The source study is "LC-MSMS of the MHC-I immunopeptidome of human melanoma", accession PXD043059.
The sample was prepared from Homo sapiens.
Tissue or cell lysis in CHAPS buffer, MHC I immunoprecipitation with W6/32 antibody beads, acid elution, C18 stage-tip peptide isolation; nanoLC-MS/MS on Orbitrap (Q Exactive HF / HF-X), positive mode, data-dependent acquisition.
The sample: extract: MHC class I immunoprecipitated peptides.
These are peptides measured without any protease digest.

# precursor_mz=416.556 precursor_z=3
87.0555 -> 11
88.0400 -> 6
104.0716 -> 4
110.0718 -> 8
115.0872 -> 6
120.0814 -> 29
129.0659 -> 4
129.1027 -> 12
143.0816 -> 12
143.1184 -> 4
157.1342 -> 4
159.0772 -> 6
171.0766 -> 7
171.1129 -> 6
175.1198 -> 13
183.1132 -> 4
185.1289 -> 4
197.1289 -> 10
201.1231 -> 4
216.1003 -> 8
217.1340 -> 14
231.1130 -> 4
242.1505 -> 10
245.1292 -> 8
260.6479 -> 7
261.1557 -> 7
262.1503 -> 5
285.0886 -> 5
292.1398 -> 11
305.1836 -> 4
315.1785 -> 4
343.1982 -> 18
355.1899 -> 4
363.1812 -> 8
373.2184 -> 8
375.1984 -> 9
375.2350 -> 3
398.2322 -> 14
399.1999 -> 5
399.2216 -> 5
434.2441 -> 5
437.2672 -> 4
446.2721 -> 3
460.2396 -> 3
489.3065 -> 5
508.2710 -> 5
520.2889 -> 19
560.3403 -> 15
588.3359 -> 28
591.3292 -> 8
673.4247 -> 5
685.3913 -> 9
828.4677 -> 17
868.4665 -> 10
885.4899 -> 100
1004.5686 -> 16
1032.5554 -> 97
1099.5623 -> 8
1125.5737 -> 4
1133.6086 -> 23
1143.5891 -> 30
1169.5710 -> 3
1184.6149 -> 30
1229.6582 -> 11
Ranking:
* NTFGPREALSR [almost certain]
Mods: none | Chemical formula: C53H86N18O17 | Calculated mass: 1246.6418 Da | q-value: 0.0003 | Source protein: Zinc finger protein with KRAB and SCAN domains 1 (ZKSCAN1, P17029) | Species: Homo sapiens
Peak labels:
87.0555 -> 11 (a1)
88.0400 -> 6 (?)
104.0716 -> 4 (?)
110.0718 -> 8 (?)
115.0872 -> 6 (?)
120.0814 -> 29 (Imm-F)
129.0659 -> 4 (?)
129.1027 -> 12 (?)
143.0816 -> 12 (?)
143.1184 -> 4 (?)
157.1342 -> 4 (int. AL-CO)
159.0772 -> 6 (?)
171.0766 -> 7 (?)
171.1129 -> 6 (?)
175.1198 -> 13 (y1)
183.1132 -> 4 (int. LS-H2O)
185.1289 -> 4 (int. AL)
197.1289 -> 10 (?)
201.1231 -> 4 (int. LS)
216.1003 -> 8 (b2)
217.1340 -> 14 (?)
231.1130 -> 4 (?)
242.1505 -> 10 (?)
245.1292 -> 8 (y2-NH3)
260.6479 -> 7 (?)
261.1557 -> 7 (?)
262.1503 -> 5 (y2)
285.0886 -> 5 (?)
292.1398 -> 11 (?)
305.1836 -> 4 (?)
315.1785 -> 4 (?)
343.1982 -> 18 (?)
355.1899 -> 4 (?)
363.1812 -> 8 (?)
373.2184 -> 8 (?)
375.1984 -> 9 (?)
375.2350 -> 3 (y3)
398.2322 -> 14 (?)
399.1999 -> 5 (?)
399.2216 -> 5 (?)
434.2441 -> 5 (y8-H2O++)
437.2672 -> 4 (?)
446.2721 -> 3 (y4)
460.2396 -> 3 (?)
489.3065 -> 5 (?)
508.2710 -> 5 (y9-NH3++)
520.2889 -> 19 (?)
560.3403 -> 15 (?)
588.3359 -> 28 (?)
591.3292 -> 8 (?)
673.4247 -> 5 (?)
685.3913 -> 9 (?)
828.4677 -> 17 (y7)
868.4665 -> 10 (y8-NH3)
885.4899 -> 100 (y8)
1004.5686 -> 16 (?)
1032.5554 -> 97 (y9)
1099.5623 -> 8 (?)
1125.5737 -> 4 (?)
1133.6086 -> 23 (y10)
1143.5891 -> 30 (?)
1169.5710 -> 3 (?)
1184.6149 -> 30 (?)
1229.6582 -> 11 (?)
Likely interfering peptide: SAIAIATGK/2 at m/z 416.25, with 159.0772 [b2], 305.1836 [y3], 343.1982 [b4], 489.3065 [y5], 560.3403 [y6], 673.4247 [y7], 685.3913 [b8]